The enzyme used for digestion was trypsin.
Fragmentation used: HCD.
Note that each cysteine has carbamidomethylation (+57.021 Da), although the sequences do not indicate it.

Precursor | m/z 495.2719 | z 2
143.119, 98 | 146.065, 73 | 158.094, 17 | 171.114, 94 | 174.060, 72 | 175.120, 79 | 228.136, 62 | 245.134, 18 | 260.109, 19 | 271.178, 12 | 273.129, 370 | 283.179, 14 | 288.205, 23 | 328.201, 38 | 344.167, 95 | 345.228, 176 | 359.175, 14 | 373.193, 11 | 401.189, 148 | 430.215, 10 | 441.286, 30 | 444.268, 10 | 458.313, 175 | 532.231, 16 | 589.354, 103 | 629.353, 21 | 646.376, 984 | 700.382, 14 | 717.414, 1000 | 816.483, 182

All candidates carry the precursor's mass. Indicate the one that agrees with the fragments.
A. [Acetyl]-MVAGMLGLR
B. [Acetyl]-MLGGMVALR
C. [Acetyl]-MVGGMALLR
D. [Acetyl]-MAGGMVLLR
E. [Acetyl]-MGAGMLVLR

Final answer: A, [Acetyl]-MVAGMLGLR. In terms of matched b and y ions, the counts are 13 for A, 10 for B, 6 for C, 4 for D and 4 for E.

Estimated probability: 0.99
Assignments:
143.119,VA-CO internal
146.065,a1
158.094,y1-NH3
171.114,VA internal
174.060,b1
175.120,y1
228.136,VAG internal
245.134,a2
260.109,AGM internal
271.178,y2-NH3
273.129,b2
288.205,y2
328.201,y3-NH3
344.167,b3
345.228,y3
359.175,VAGM internal
373.193,a4
401.189,b4
441.286,y4-NH3
458.313,y4
532.231,b5
589.354,y5
629.353,y6-NH3
646.376,y6
700.382,y7-NH3
717.414,y7
816.483,y8